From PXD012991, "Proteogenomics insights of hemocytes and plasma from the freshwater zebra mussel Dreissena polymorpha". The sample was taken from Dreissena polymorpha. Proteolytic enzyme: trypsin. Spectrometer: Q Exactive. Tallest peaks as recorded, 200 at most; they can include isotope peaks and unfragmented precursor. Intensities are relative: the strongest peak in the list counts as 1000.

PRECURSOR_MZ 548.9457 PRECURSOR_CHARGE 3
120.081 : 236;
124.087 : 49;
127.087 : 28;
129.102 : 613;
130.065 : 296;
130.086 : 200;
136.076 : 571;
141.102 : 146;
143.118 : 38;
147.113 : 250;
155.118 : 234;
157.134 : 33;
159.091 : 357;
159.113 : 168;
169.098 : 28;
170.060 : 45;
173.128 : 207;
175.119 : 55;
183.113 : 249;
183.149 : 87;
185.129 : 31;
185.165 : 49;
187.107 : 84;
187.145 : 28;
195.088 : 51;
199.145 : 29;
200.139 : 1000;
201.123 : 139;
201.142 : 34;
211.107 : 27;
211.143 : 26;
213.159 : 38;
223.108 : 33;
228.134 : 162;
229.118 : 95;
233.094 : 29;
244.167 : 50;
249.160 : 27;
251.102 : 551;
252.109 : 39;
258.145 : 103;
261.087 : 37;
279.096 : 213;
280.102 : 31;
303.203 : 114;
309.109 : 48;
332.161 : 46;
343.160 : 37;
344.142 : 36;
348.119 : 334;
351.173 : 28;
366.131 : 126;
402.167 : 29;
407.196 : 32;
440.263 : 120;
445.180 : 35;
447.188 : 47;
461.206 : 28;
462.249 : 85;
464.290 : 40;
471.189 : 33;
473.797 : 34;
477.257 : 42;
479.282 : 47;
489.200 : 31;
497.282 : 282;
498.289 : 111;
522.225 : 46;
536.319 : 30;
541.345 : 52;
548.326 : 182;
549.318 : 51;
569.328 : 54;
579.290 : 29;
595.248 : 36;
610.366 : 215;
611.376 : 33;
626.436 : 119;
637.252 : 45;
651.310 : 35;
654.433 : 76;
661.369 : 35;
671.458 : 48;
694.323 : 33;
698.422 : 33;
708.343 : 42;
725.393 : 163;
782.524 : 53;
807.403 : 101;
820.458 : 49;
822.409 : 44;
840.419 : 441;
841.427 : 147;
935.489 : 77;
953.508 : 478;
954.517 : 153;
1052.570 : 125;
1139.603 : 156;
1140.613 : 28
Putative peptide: NIDYSVLDDIGHGVK - 99%
Elemental formula: C72H113N19O25; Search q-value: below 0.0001; From protein: t-SNARE coiled-coil homology domain-containing protein (DPMN_079587, A0A9D3YU16); Residues whose order the peaks leave open: N1-I2, G13-V14
What each peak is: y1-H2O+ = 129.102; y1-NH3+ = 130.086; immonium Y = 136.076; y1+ = 147.113; int(SV-CO) = 159.113; int(SV-H2O) = 169.098; int(VL-CO) = 185.165; int(SV) = 187.107; int(GH) = 195.088; a2+ = 200.139; int(ID-CO) = 201.123; a2+ M+1 = 201.142; b2-NH3+ = 211.107; int(VL) = 213.159; int(YS-CO) = 223.108; b2+ = 228.134; int(ID) = 229.118; int(YS-H2O) = 233.094; int(YS) = 251.102; int(GHG) = 252.109; int(DY) = 279.096; int(DY) M+1 = 280.102; y3+ = 303.203; b3+ = 343.160; int(LDD) = 344.142; int(DYS-H2O) = 348.119; int(DYS) = 366.131; y4+ = 440.263; y9++ = 477.257; b4-NH3+ = 489.200; y5+ = 497.282; y5+ M+1 = 498.289; y6+ = 610.366; y7+ = 725.393; y8-H2O+ = 822.409; y8+ = 840.419; y8+ M+1 = 841.427; y9-H2O+ = 935.489; y9+ = 953.508; y9+ M+1 = 954.517; y10+ = 1052.570; y11+ = 1139.603; y11+ M+1 = 1140.613